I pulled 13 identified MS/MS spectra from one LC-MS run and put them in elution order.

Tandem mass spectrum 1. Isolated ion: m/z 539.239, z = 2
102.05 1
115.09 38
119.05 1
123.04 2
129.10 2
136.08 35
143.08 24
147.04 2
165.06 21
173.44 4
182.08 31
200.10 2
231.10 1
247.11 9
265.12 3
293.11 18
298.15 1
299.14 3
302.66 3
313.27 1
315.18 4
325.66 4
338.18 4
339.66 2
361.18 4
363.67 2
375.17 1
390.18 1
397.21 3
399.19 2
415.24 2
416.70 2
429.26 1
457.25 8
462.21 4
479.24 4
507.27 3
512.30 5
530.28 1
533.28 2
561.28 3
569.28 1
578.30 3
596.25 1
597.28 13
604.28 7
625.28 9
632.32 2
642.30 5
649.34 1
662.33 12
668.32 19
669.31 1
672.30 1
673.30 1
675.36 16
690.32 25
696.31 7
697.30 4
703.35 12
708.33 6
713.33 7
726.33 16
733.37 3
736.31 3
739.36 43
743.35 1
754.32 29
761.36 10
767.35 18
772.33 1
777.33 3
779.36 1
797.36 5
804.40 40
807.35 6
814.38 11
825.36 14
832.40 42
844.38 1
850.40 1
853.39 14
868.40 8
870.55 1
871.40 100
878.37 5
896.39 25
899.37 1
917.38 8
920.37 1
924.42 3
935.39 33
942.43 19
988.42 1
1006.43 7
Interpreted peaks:
  182.08 y1
  777.33 y5
  878.37 y6
  935.39 y7
  1006.43 y8
  143.08 b2
  200.10 b3
  457.25 b5
  604.28 b6
  767.35 b7
  896.39 b8
  293.11 y2-H2O
  713.33 y5-CH4SO
  814.38 y6-CH4SO
  871.40 y7-CH4SO
  917.38 y7-H2O
  942.43 y8-CH4SO
  988.42 y8-H2O
  703.35 b7-CH4SO
  375.17 b7-H2O++
  832.40 b8-CH4SO
  115.09 a2
  429.26 a5
  739.36 a7
  868.40 a8
  315.18 internal GTR
  462.21 internal GTRM(ox)
  136.08 imm(Y)
Possible peptides: {"AAGTRM(ox)YEY": "confident, 99%"}
Share of listed intensity explained: 58%
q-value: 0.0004
Taxon: Homo sapiens
Measured neutral mass: 1076.463 Da
Order not fixed by the main ion series: none

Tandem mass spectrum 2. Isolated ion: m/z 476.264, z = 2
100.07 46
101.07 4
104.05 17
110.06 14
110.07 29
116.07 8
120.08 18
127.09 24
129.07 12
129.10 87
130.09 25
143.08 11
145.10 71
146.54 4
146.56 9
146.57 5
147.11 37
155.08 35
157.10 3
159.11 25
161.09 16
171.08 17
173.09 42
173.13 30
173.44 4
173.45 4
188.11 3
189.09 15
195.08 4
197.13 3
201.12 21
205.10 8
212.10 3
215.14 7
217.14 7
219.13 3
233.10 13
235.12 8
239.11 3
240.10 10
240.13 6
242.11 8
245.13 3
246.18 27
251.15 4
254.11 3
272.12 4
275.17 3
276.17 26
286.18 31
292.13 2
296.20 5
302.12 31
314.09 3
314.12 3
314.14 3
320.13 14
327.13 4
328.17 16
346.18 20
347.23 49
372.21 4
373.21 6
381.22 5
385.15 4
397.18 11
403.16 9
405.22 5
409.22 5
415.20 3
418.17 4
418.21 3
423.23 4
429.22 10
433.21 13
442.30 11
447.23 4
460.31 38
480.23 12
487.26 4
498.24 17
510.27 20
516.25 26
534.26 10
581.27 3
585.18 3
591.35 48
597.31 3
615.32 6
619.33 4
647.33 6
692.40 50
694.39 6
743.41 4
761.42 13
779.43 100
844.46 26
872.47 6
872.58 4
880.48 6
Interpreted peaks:
  147.11 y1
  246.18 y2
  347.23 y3
  460.31 y4
  591.35 y5
  692.40 y6
  779.43 y7
  880.48 y8
  173.09 b2
  129.10 y1-H2O
  130.09 y1-NH3
  442.30 y4-H2O
  761.42 y7-H2O
  155.08 b2-H2O
  242.11 b3-H2O
  145.10 a2
  302.12 internal STM-H2O
  320.13 internal STM
  328.17 internal TML-H2O
  346.18 internal TML
  433.21 internal STML
  447.23 internal TMLT
  104.05 imm(M)
Possible peptides: {"ATSTMLTVK": "confident, 99%"}
Share of listed intensity explained: 51%
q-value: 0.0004
Taxon: Homo sapiens
Measured neutral mass: 950.513 Da
Order not fixed by the main ion series: none

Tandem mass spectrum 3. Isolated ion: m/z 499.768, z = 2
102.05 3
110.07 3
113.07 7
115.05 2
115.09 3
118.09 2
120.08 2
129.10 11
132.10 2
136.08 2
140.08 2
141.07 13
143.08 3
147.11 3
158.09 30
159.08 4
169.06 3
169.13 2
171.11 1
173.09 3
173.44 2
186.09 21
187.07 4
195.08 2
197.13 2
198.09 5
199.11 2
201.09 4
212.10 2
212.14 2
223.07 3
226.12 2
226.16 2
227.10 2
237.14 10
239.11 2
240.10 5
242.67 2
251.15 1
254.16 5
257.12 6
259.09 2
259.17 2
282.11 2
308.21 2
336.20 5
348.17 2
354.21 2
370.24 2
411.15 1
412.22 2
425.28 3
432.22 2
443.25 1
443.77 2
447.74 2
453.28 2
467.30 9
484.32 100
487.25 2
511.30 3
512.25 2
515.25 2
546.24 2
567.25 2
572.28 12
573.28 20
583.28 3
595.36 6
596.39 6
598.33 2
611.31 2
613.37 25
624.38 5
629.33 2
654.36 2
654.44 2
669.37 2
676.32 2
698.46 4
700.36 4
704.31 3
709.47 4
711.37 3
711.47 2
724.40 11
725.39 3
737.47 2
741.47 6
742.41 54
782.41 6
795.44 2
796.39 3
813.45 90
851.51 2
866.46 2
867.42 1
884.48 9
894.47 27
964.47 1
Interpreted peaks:
  132.10 y1
  484.32 y4
  242.67 y4++
  613.37 y5
  742.41 y6
  813.45 y7
  884.48 y8
  186.09 b2
  257.12 b3
  370.24 y3-NH3
  467.30 y4-NH3
  595.36 y5-H2O
  724.40 y6-H2O
  725.39 y6-NH3
  795.44 y7-H2O
  169.06 b2-NH3
  239.11 b3-H2O
  240.10 b3-NH3
  158.09 a2
  115.09 internal AA-CO
  143.08 internal AA
  173.09 internal AE-CO
  199.11 internal EP-CO
  201.09 internal AE
  227.10 internal EP
  254.16 internal PR
  259.09 internal EE
  512.25 internal EEPR
  102.05 imm(E)
Possible peptides: {"NAAEEPRVL": "confident, 99%"}
Share of listed intensity explained: 61%
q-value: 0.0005
Taxon: Homo sapiens
Measured neutral mass: 997.521 Da
Order not fixed by the main ion series: P6-V8

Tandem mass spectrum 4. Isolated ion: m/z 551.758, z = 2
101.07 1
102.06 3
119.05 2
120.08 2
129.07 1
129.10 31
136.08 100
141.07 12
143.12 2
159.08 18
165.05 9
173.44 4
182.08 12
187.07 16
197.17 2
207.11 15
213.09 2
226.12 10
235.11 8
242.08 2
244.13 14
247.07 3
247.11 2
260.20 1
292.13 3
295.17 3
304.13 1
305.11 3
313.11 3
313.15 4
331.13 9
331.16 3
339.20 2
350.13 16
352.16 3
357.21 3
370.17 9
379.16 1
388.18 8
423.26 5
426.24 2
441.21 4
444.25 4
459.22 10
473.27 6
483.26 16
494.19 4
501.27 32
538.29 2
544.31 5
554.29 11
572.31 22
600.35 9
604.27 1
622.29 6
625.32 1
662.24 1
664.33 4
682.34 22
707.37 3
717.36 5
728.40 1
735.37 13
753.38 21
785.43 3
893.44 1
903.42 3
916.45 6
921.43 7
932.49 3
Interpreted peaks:
  182.08 y1
  295.17 y2
  423.26 y3
  538.29 y4
  625.32 y5
  682.34 y6
  753.38 y7
  916.45 y8
  187.07 b2
  350.13 b3
  921.43 b9
  664.33 y6-H2O
  735.37 y7-H2O
  662.24 b7-H2O
  903.42 b9-H2O
  159.08 a2
  893.44 a9
  101.07 internal AG-CO
  129.07 internal AG
  207.11 internal YA-CO
  235.11 internal YA
  244.13 internal DK
  292.13 internal YAG
  313.15 internal SDK-H2O
  331.13 internal AGSD
  331.16 internal SDK
  357.21 internal DKL
  379.16 internal YAGS
  388.18 internal GSDK
  444.25 internal SDKL
  102.06 imm(E)
  136.08 imm(Y)
Possible peptides: {"GEYAGSDKLY": "confident, 99%"}
Share of listed intensity explained: 57%
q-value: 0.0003
Taxon: Homo sapiens
Measured neutral mass: 1101.501 Da
Order not fixed by the main ion series: G1-E2

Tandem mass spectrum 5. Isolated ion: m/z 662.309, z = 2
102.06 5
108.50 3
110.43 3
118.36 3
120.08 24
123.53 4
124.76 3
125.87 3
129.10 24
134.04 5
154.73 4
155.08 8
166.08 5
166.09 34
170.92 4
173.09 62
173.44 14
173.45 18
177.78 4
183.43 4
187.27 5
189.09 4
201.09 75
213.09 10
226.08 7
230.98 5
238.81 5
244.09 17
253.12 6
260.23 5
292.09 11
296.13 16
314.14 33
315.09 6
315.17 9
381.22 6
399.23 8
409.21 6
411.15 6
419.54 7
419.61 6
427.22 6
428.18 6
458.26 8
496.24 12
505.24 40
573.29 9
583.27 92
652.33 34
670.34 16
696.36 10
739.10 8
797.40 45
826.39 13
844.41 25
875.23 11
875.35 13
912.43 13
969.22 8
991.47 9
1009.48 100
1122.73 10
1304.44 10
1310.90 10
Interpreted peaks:
  166.09 y1
  253.12 y2
  583.27 y5
  696.36 y6
  797.40 y7
  912.43 y8
  1009.48 y9
  505.24 y9++
  201.09 b2
  991.47 y9-H2O
  496.24 y9-H2O++
  173.09 a2
  213.09 internal PD
  226.08 internal EN-H2O
  244.09 internal EN
  296.13 internal PDT-H2O
  314.14 internal PDT
  427.22 internal PDTI
  428.18 internal NPDT
  458.26 internal DTIK
  670.34 internal PDTIKD
  102.06 imm(E)
  120.08 imm(F)
Possible peptides: {"AENPDTIKDSSF": "confident, 99%"}
Share of listed intensity explained: 65%
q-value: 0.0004
Taxon: Homo sapiens
Measured neutral mass: 1322.603 Da
Order not fixed by the main ion series: A1-E2, K8-S10

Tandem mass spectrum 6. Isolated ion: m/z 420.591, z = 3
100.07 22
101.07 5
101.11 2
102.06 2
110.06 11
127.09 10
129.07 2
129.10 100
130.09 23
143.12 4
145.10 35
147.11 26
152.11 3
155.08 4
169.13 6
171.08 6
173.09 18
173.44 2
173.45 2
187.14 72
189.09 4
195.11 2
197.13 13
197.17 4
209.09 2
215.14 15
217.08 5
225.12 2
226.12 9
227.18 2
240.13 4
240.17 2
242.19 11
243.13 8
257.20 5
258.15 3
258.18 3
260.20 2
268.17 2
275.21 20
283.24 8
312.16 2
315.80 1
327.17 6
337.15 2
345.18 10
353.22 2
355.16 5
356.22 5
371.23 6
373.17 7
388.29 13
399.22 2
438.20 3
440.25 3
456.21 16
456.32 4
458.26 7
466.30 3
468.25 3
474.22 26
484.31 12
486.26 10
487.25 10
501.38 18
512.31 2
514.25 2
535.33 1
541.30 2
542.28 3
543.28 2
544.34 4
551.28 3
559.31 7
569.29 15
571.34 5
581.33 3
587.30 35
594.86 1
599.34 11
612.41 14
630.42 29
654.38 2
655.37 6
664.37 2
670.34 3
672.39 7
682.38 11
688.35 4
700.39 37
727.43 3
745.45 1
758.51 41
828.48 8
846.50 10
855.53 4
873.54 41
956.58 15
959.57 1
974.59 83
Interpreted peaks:
  147.11 y1
  275.21 y2
  388.29 y3
  501.38 y4
  630.42 y5
  758.51 y6
  873.54 y7
  974.59 y8
  544.34 y9++
  594.86 y10++
  173.09 b2
  129.10 y1-H2O
  130.09 y1-NH3
  257.20 y2-H2O
  612.41 y5-H2O
  855.53 y7-H2O
  956.58 y8-H2O
  535.33 y9-H2O++
  155.08 b2-H2O
  268.17 b3-H2O
  145.10 a2
  258.18 a3
  327.17 internal TDK-H2O
  345.18 internal TDK
  353.22 internal KEL-H2O
  355.16 internal DKE-H2O
  356.22 internal ELL
  371.23 internal KEL
  373.17 internal DKE
  458.26 internal ITDK
  474.22 internal TDKE
  484.31 internal KELL
  486.26 internal DKEL
  101.11 imm(K)
  102.06 imm(E)
Possible peptides: {"ATITDKELLKK": "confident, 99%"}
Share of listed intensity explained: 56%
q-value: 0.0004
Taxon: Homo sapiens
Measured neutral mass: 1258.751 Da
Order not fixed by the main ion series: none

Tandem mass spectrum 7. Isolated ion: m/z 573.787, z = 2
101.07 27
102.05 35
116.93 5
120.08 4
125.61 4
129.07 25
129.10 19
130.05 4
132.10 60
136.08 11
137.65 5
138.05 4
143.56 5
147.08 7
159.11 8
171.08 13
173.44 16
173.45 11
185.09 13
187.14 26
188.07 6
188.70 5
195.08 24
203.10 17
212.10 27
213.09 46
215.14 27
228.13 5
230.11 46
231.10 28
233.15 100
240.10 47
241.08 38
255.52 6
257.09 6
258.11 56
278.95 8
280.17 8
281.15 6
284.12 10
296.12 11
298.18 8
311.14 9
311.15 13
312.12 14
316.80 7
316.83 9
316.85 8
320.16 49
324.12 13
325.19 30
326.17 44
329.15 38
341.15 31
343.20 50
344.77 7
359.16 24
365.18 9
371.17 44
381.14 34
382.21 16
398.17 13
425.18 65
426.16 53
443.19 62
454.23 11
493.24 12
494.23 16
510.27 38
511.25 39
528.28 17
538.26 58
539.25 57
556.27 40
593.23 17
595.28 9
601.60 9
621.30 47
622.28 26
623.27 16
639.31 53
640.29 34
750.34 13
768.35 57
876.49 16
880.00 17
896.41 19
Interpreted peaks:
  132.10 y1
  233.15 y2
  258.11 b2
  329.15 b3
  443.19 b4
  556.27 b5
  215.14 y2-H2O
  343.20 y3-H2O
  240.10 b2-H2O
  241.08 b2-NH3
  311.14 b3-H2O
  312.12 b3-NH3
  425.18 b4-H2O
  426.16 b4-NH3
  538.26 b5-H2O
  539.25 b5-NH3
  639.31 b6-H2O
  640.29 b6-NH3
  768.35 b7-H2O
  896.41 b8-H2O
  230.11 a2
  528.28 a5
  203.10 internal TE-CO
  213.09 internal TE-H2O
  228.13 internal NI
  231.10 internal TE
  341.15 internal TEQ-H2O
  359.16 internal TEQ
  102.05 imm(E)
Possible peptides: {"QEANITEQTL": "confident, 99%"}
Share of listed intensity explained: 56%
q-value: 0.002
Measured neutral mass: 1145.559 Da
Order not fixed by the main ion series: Q1-E2, T6-Q8

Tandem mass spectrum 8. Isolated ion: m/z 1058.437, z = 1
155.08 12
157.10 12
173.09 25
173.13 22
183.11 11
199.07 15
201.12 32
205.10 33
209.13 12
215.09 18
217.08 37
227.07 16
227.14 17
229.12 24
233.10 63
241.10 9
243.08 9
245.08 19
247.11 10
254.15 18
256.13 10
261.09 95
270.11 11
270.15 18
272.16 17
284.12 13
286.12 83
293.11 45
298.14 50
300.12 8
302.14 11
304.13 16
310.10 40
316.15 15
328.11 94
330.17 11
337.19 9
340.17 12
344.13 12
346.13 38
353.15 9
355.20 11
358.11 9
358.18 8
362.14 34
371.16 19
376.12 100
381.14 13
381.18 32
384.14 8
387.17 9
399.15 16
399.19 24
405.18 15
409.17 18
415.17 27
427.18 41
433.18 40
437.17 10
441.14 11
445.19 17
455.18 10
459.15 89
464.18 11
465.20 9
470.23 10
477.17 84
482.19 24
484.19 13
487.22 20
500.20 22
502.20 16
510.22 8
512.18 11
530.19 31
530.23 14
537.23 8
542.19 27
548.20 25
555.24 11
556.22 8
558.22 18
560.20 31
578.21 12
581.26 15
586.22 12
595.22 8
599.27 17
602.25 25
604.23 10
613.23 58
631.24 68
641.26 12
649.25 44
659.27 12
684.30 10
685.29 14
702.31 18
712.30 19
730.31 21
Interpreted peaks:
  173.09 b2
  304.13 b3
  433.18 b4
  548.20 b5
  649.25 b6
  293.11 y2-H2O
  415.17 b4-H2O
  530.19 b5-H2O
  631.24 b6-H2O
  730.31 b7-H2O
  405.18 a4
Possible peptides: {"ATMEDTVEY": "probable, 90%"}
Share of listed intensity explained: 15%
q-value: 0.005
Taxon: Homo sapiens
Measured neutral mass: 1057.430 Da
Order not fixed by the main ion series: A1-T2, V7-Y9

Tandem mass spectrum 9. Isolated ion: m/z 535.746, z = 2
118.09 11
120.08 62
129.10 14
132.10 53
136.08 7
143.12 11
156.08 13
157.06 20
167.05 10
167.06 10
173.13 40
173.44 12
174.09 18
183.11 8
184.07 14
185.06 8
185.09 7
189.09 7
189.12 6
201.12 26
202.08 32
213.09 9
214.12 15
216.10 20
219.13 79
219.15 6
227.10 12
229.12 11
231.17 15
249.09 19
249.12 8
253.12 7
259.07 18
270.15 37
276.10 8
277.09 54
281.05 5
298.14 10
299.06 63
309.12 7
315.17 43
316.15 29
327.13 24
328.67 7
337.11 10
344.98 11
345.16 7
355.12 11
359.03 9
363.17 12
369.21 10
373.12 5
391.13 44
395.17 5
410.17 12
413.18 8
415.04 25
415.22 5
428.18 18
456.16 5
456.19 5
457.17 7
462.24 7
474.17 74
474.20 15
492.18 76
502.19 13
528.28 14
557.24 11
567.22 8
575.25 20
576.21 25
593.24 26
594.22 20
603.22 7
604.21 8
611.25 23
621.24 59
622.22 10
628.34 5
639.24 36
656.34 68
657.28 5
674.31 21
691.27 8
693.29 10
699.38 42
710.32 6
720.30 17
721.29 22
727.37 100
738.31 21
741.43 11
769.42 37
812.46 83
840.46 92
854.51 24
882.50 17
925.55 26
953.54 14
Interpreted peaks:
  132.10 y1
  219.13 y2
  277.09 b2
  391.13 b3
  492.18 b4
  639.24 b5
  738.31 b6
  201.12 y2-H2O
  315.17 y3-H2O
  316.15 y3-NH3
  415.22 y4-NH3
  213.09 b2-CH4SO
  259.07 b2-H2O
  327.13 b3-CH4SO
  373.12 b3-H2O
  428.18 b4-CH4SO
  474.17 b4-H2O
  575.25 b5-CH4SO
  621.24 b5-H2O
  622.22 b5-NH3
  674.31 b6-CH4SO
  720.30 b6-H2O
  721.29 b6-NH3
  249.09 a2
  611.25 a5
  710.32 a6
  345.16 internal NTF-H2O
  363.17 internal NTF
  462.24 internal NTFV
  120.08 imm(F)
Possible peptides: {"M(ox)ENTFVNSL": "confident, 99%"}
Share of listed intensity explained: 41%
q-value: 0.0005
Taxon: Homo sapiens
Measured neutral mass: 1069.477 Da
Order not fixed by the main ion series: M1-E2

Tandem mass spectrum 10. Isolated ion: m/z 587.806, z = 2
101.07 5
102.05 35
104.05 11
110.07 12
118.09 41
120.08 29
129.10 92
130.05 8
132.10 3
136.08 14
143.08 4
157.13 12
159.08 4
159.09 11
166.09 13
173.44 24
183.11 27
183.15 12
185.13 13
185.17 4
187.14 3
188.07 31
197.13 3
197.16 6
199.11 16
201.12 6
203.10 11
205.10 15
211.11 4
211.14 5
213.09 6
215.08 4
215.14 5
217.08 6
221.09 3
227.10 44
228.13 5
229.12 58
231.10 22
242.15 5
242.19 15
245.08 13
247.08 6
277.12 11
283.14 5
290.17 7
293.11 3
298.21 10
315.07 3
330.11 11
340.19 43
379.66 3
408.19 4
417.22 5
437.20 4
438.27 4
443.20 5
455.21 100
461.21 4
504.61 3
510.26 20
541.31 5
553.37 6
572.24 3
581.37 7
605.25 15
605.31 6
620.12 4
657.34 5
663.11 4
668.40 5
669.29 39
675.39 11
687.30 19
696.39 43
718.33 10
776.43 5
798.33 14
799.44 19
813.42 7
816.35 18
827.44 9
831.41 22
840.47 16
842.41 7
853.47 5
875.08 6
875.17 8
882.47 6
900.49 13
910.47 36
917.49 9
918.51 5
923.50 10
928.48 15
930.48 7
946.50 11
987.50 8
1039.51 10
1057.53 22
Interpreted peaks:
  118.09 y1
  242.19 b2
  581.37 b5
  696.39 b6
  827.44 b7
  928.48 b8
  1057.53 b9
  229.12 y2-H2O
  461.21 y4-H2O
  340.19 b6-NH3++
  910.47 b8-H2O
  1039.51 b9-H2O
  553.37 a5
  668.40 a6
  799.44 a7
  900.49 a8
  455.21 internal PELD
  687.30 internal PELDMT
  102.05 imm(E)
  104.05 imm(M)
Possible peptides: {"KIPELDMTEV": "confident, 99%"}
Share of listed intensity explained: 37%
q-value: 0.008
Taxon: Homo sapiens
Measured neutral mass: 1173.597 Da
Order not fixed by the main ion series: K1-I2, P3-L5

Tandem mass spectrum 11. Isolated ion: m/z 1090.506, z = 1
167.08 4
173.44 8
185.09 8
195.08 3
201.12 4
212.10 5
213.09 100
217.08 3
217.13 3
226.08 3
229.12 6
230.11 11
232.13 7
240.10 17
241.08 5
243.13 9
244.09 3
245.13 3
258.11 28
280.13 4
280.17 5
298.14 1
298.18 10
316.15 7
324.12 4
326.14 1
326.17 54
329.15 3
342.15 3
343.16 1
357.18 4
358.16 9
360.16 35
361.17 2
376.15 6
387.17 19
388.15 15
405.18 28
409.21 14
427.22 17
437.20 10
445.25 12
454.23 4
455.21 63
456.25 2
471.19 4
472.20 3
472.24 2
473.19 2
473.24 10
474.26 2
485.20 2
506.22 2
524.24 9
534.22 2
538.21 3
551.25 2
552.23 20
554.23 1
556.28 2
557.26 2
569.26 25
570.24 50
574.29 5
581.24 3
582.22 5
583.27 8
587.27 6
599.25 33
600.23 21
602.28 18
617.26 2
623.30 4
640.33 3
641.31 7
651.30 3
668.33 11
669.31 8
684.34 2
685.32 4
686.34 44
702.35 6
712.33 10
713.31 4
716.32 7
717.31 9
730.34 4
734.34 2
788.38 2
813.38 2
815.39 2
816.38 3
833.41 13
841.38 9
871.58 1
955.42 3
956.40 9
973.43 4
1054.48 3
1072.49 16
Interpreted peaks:
  232.13 y2
  361.17 y3
  474.26 y4
  686.34 y6
  833.41 y7
  258.11 b2
  405.18 b3
  617.26 b5
  730.34 b6
  973.43 b8
  343.16 y3-H2O
  456.25 y4-H2O
  668.33 y6-H2O
  669.31 y6-NH3
  815.39 y7-H2O
  816.38 y7-NH3
  485.20 b4-NH3
  599.25 b5-H2O
  600.23 b5-NH3
  712.33 b6-H2O
  713.31 b6-NH3
  841.38 b7-H2O
  955.42 b8-H2O
  956.40 b8-NH3
  230.11 a2
  702.35 a6
  1072.49 parent-H2O
  326.17 internal PDL
  357.18 internal LEN
  358.16 internal DLE
  360.16 internal FPD
  455.21 internal PDLE
  472.20 internal DLEN
  473.24 internal FPDL
  569.26 internal PDLEN
Possible peptides: {"QEFPDLENV": "confident, 99%"}
Share of listed intensity explained: 49%
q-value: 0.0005
Taxon: Homo sapiens
Measured neutral mass: 1089.499 Da
Order not fixed by the main ion series: Q1-E2, P4-D5

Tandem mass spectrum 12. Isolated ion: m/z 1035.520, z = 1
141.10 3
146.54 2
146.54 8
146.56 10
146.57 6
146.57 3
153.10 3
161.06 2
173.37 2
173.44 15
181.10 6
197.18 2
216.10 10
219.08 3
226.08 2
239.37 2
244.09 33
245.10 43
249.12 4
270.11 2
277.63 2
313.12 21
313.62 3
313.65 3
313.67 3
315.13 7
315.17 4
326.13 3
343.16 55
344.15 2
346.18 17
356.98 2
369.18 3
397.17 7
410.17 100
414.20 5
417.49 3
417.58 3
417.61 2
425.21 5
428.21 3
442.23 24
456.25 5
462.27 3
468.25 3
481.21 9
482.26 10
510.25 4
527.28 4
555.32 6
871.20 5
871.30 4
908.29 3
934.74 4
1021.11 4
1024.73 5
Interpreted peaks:
  313.12 y2
  410.17 y3
  481.21 y4
  244.09 b2
  343.16 b3
  442.23 b4
  555.32 b5
  249.12 y2-CH4SO
  346.18 y3-CH4SO
  425.21 b4-NH3
  216.10 a2
  315.17 a3
  245.10 internal PM(ox)
Possible peptides: {"NEVVLAPM(ox)F": "confident, 99%"}
Share of listed intensity explained: 65%
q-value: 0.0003
Taxon: Homo sapiens
Measured neutral mass: 1034.513 Da
Order not fixed by the main ion series: N1-E2, M8-F9

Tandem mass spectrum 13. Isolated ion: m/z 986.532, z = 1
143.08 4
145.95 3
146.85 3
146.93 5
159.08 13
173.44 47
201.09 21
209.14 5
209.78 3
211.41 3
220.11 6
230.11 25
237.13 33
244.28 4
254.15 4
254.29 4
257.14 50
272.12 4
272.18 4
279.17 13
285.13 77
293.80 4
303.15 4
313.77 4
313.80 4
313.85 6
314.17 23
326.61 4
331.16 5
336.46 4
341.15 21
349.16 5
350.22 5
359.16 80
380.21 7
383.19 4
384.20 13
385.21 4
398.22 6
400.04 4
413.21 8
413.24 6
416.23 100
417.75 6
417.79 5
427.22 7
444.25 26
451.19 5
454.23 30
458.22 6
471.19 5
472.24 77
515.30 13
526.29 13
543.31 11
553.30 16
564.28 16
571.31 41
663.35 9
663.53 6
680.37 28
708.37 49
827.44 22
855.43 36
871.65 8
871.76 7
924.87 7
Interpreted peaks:
  279.17 y2
  416.23 y3
  515.30 y4
  159.08 b2
  230.11 b3
  359.16 b4
  472.24 b5
  571.31 b6
  708.37 b7
  855.43 b8
  398.22 y3-H2O
  341.15 b4-H2O
  454.23 b5-H2O
  553.30 b6-H2O
  331.16 a4
  444.25 a5
  543.31 a6
  680.37 a7
  827.44 a8
  143.08 internal AA
  201.09 internal AE
  209.14 internal VH-CO
  237.13 internal VH
  257.14 internal HF-CO
  272.12 internal AAE
  285.13 internal HF
  314.17 internal AEL
  350.22 internal LVH
  384.20 internal VHF
  385.21 internal AAEL
  413.24 internal AELV
Possible peptides: {"SAAELVHFL": "confident, 99%"}
Share of listed intensity explained: 78%
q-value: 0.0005
Taxon: Homo sapiens
Measured neutral mass: 985.525 Da
Order not fixed by the main ion series: S1-A2

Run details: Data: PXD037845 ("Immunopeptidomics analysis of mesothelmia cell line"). The specimen is from Homo sapiens. Data were acquired on peptides that had not been treated with a protease. Recorded on Orbitrap Fusion.